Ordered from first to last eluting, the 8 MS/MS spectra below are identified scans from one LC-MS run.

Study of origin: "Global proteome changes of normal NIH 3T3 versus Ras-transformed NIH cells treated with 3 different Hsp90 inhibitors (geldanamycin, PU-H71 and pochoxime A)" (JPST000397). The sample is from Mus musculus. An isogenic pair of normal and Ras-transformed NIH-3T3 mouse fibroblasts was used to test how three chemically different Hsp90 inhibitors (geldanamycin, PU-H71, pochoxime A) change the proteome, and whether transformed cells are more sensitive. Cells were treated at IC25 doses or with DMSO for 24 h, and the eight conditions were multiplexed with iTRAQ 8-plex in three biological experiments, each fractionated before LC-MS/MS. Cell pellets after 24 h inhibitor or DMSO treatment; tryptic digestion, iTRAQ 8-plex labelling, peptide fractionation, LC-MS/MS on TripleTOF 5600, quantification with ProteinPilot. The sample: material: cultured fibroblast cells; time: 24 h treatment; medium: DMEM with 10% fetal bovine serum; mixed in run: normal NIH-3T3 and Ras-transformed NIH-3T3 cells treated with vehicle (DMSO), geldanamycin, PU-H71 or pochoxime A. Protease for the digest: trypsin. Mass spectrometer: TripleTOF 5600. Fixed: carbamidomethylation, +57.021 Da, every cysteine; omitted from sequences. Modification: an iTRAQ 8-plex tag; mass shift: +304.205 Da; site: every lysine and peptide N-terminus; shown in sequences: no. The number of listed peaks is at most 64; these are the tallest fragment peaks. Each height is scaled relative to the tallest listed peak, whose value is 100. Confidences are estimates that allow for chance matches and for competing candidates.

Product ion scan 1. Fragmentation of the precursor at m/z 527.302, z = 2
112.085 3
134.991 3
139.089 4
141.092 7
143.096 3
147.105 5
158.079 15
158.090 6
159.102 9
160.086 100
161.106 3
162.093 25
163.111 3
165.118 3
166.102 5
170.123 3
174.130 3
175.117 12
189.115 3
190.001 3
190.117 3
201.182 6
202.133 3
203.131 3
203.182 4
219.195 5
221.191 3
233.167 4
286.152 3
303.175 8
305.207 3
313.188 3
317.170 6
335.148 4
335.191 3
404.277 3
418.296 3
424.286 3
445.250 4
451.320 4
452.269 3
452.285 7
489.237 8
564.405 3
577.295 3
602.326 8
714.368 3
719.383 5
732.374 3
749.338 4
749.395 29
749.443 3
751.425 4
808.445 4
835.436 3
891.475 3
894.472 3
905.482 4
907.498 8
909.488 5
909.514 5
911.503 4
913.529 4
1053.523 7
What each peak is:
m/z 112.085: imm R-NH3
m/z 158.090: y1-NH3
m/z 175.117: y1
m/z 286.152: y3-NH3
m/z 303.175: y3
m/z 424.286: a1
m/z 452.285: b1
m/z 489.237: y5
m/z 602.326: y6
m/z 751.425: b4
m/z 808.445: b5
Candidate peptides: {"FIGEGAR": "90%"}
PTMs: only the fixed ones
Monoisotopic mass: 1052.5921 Da
Residues whose order the peaks leave open: G3-E4

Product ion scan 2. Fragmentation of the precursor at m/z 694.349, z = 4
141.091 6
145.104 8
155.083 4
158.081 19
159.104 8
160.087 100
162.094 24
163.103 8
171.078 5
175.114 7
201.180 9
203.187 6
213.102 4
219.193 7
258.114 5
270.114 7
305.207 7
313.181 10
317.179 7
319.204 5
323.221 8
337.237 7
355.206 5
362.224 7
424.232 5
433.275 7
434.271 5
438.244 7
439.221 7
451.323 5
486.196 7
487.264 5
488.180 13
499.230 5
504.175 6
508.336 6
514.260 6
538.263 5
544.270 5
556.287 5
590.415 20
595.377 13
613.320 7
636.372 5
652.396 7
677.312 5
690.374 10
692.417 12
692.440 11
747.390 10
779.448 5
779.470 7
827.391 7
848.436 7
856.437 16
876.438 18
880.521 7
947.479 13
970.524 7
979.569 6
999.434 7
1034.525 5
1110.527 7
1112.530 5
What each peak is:
m/z 433.275: b1
m/z 451.323: y1
m/z 508.336: y2
m/z 595.377: y3
m/z 690.374: b3
m/z 692.417: y4
m/z 747.390: b4
m/z 779.448: y5
m/z 876.438: b5
m/z 880.521: y6
m/z 947.479: b6
m/z 979.569: y7
m/z 1034.525: b7
Candidate peptides: {"QQEGEASSQDMTAQVTSPSGK": "99%"}
PTMs: only the fixed ones
Monoisotopic mass: 2773.3650 Da
Residues whose order the peaks leave open: Q2-E3, S8-Q14

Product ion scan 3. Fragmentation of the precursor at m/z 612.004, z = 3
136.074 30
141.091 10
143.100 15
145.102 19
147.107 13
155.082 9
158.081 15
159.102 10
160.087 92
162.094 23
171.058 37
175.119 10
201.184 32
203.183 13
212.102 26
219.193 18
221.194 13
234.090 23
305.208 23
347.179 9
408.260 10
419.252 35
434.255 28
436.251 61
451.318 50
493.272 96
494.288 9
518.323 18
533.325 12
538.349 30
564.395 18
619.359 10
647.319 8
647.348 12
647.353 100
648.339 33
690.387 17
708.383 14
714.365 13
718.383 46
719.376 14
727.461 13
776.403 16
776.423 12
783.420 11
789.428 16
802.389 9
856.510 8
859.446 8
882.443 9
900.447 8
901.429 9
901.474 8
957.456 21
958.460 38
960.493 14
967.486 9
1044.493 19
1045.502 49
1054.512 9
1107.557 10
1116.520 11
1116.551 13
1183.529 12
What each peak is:
m/z 136.074: imm Y
m/z 419.252: b1
m/z 451.318: y1
m/z 518.323: b2
m/z 564.395: y2
m/z 708.383: y9^2
m/z 727.461: y3
m/z 776.403: b4
m/z 856.510: y4
m/z 859.446: b5-H2O
m/z 960.493: b6-H2O
m/z 1107.557: b7
Candidate peptides: {"NVEETTEYLK": "99%"}
PTMs: only the fixed ones
Monoisotopic mass: 1832.9981 Da
Residues whose order the peaks leave open: none

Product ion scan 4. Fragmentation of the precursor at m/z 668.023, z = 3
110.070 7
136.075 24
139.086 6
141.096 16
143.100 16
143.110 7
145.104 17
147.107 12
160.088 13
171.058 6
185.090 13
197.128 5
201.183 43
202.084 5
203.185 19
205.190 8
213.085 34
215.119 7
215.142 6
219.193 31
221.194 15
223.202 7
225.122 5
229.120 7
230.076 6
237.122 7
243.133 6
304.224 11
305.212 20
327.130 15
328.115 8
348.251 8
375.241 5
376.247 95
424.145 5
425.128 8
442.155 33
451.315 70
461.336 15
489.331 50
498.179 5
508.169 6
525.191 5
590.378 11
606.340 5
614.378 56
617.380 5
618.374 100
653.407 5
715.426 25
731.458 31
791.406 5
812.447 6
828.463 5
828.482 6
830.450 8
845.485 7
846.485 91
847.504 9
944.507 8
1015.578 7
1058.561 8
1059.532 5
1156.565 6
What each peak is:
m/z 136.075: imm Y
m/z 185.090: int(DP-CO)
m/z 213.085: int(DP)
m/z 225.122: int(LE-H2O)
m/z 229.120: int(LD)
m/z 230.076: int(DN)
m/z 243.133: int(LE)
m/z 305.212: intact tag
m/z 327.130: int(PDN)
m/z 348.251: a1
m/z 376.247: b1
m/z 442.155: int(DPDN)
m/z 451.315: y1
m/z 461.336: a2
m/z 489.331: b2
m/z 590.378: a3
m/z 614.378: y2
m/z 618.374: b3
m/z 715.426: y3
m/z 731.458: b4
m/z 812.447: y4-H2O
m/z 828.482: b5-H2O
m/z 830.450: y4
m/z 846.485: b5
m/z 1058.561: b7
m/z 1059.532: y6
m/z 1156.565: y7
Candidate peptides: {"ALELDPDNDTYK": "99%"}
PTMs: only the fixed ones
Monoisotopic mass: 2001.0516 Da
Residues whose order the peaks leave open: none

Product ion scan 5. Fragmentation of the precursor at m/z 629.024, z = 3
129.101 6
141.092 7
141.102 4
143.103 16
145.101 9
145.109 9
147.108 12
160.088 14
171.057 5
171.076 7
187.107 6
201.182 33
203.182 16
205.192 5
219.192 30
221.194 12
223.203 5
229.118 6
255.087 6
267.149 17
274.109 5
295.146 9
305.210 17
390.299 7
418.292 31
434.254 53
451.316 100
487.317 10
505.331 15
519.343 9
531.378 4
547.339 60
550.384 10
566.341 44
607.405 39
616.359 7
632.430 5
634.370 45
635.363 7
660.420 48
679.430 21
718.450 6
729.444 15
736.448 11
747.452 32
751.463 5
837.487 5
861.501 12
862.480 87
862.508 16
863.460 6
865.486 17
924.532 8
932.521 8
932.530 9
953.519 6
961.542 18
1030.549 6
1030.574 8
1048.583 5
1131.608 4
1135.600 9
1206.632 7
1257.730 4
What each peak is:
m/z 187.107: int(VS)
m/z 229.118: int(ID)
m/z 305.210: intact tag
m/z 390.299: a1
m/z 418.292: b1
m/z 451.316: y1
m/z 487.317: b2-H2O
m/z 505.331: b2
m/z 550.384: y2
m/z 607.405: y3
m/z 616.359: b3-H2O
m/z 634.370: b3
m/z 729.444: b4-H2O
m/z 736.448: y4
m/z 747.452: b4
m/z 837.487: y5
m/z 862.480: b5
m/z 924.532: y6
m/z 961.542: b6
m/z 1030.574: b7-H2O
m/z 1048.583: b7
m/z 1131.608: b8-H2O
Candidate peptides: {"LSEIDVSTEGVK": "99%"}
PTMs: only the fixed ones
Monoisotopic mass: 1884.0665 Da
Residues whose order the peaks leave open: none

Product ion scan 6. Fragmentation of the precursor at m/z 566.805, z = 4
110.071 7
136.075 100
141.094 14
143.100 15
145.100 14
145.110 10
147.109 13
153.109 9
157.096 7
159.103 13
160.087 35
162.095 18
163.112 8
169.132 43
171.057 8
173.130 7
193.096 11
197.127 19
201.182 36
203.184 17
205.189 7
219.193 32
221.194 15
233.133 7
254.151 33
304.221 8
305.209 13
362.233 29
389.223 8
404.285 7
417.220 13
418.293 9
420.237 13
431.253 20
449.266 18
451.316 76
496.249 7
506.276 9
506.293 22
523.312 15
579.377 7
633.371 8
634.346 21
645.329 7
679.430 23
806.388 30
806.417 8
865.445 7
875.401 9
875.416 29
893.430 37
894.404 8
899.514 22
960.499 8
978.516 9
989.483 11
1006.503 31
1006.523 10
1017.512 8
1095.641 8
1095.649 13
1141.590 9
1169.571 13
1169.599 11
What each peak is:
m/z 136.075: imm Y
m/z 157.096: int(VG)
m/z 169.132: int(PV-CO)
m/z 197.127: int(PV)
m/z 254.151: int(PVG)
m/z 362.233: b1
m/z 431.253: b2-H2O
m/z 449.266: b2
m/z 451.316: y1
m/z 506.293: b3
m/z 634.346: b4
m/z 679.430: y3
m/z 806.388: b6
m/z 875.416: b7-H2O
m/z 893.430: b7
m/z 899.514: y5
m/z 978.516: a8
m/z 989.483: b8-NH3
m/z 1006.503: b8
m/z 1095.641: y7
m/z 1169.571: b9
Candidate peptides: {"GSGQGDSLYPVGYLDK": "99%"}
PTMs: only the fixed ones
Monoisotopic mass: 2263.1946 Da
Residues whose order the peaks leave open: G5-D6, P10-V11, G12-Y13, L14-D15

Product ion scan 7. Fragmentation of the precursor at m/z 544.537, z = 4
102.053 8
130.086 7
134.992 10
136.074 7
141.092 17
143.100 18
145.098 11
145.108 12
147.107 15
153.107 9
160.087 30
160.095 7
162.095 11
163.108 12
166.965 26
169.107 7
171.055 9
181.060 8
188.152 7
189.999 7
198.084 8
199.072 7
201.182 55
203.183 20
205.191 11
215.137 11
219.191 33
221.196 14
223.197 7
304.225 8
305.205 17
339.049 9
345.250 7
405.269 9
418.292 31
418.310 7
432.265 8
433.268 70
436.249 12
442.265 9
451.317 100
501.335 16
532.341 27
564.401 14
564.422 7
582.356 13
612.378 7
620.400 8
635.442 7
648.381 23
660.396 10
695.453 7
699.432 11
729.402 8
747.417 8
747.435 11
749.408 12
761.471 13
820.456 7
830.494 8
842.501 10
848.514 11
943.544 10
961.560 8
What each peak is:
m/z 418.292: b1
m/z 451.317: y1
m/z 501.335: b2-H2O
m/z 582.356: y2
m/z 620.400: a3
m/z 648.381: b3
m/z 695.453: y3
m/z 761.471: b4
m/z 830.494: b5-H2O
m/z 848.514: b5
Candidate peptides: {"LTELSMQDEELMK": "90%"}
PTMs: only the fixed ones
Monoisotopic mass: 2174.1424 Da
Residues whose order the peaks leave open: T2-E3, M6-E10

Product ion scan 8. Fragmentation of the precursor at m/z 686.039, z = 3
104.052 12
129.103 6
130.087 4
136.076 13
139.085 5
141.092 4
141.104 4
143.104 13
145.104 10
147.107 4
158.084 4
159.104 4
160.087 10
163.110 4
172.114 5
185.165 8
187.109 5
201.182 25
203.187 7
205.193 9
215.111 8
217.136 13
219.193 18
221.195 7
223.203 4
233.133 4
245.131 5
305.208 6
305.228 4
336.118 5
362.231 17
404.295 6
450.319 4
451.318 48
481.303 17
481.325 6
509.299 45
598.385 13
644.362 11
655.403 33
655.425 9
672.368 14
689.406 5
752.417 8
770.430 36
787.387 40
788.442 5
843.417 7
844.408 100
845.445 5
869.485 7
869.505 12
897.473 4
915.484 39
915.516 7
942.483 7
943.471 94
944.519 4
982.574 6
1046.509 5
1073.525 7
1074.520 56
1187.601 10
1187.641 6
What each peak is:
m/z 104.052: imm M
m/z 136.076: imm Y
m/z 217.136: int(ML-CO)
m/z 245.131: int(ML)
m/z 305.208: intact tag
m/z 336.118: int(YDG)
m/z 362.231: b1
m/z 451.318: y1
m/z 481.303: a2
m/z 509.299: b2
m/z 598.385: y2
m/z 644.362: a3
m/z 655.403: y3
m/z 672.368: b3
m/z 752.417: y4-H2O
m/z 770.430: y4
m/z 787.387: b4
m/z 844.408: b5
m/z 869.505: y5
m/z 915.484: a6
m/z 943.471: b6
m/z 982.574: y6
m/z 1074.520: b7
m/z 1187.601: b8
Candidate peptides: {"GFYDGVMLVDGFK": "99%"}
PTMs: only the fixed ones
Monoisotopic mass: 2055.0961 Da
Residues whose order the peaks leave open: none